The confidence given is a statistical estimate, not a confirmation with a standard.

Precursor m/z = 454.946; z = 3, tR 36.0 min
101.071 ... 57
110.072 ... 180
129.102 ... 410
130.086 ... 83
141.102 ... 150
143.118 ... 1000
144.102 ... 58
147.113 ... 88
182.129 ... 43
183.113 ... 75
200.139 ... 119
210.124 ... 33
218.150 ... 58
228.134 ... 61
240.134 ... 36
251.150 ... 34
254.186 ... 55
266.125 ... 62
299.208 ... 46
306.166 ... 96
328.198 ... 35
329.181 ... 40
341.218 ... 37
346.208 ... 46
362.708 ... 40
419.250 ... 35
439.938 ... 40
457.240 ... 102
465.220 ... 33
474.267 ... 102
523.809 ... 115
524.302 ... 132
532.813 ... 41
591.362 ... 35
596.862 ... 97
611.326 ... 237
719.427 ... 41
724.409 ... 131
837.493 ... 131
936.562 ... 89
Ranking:
1. [+57.0215]-LKQVLLHQQAK | 85%
Mods: carbamidomethylation on the N-terminus
Molecular formula: C61H107N19O16
Cleavages seen: 10 of 10
Protein match: Lactotransferrin (LTF, P02788)
Precursor neutral mass: 1361.816 Da
Residues whose order the peaks leave open: none
Annotated peaks: Imm-Q at 101.07, Imm-H at 110.07, y1-H2O at 129.10, y1-NH3 at 130.09, b2-H2O²⁺ at 141.10, a1 at 143.12, y1 at 147.11, y2-H2O at 200.14, y2 at 218.15, int QV at 228.13, int LH at 251.15, int HQ at 266.13, b2 at 299.21, y5²⁺ at 306.17, y3-H2O at 328.20, y3-NH3 at 329.18, int QVL at 341.22, y3 at 346.21, y6²⁺ at 362.71, y7²⁺ at 419.25, y4-NH3 at 457.24, int HQQA at 465.22, y4 at 474.27, y9-NH3²⁺ at 524.30, y9²⁺ at 532.81, y10²⁺ at 596.86, y5 at 611.33, y6 at 724.41, y7 at 837.49, y8 at 936.56

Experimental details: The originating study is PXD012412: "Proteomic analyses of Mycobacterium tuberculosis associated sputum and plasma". Species in the dataset: Mycobacterium tuberculosis and Homo sapiens. Proteomic survey of sputum and blood plasma from people with active tuberculosis, latent tuberculosis and healthy individuals, aiming to find biomarkers that distinguish infection outcomes. Conditions of this sample: extract: FASP tryptic digest. Protease used: trypsin. Instrument: Q Exactive (fragmentation by HCD).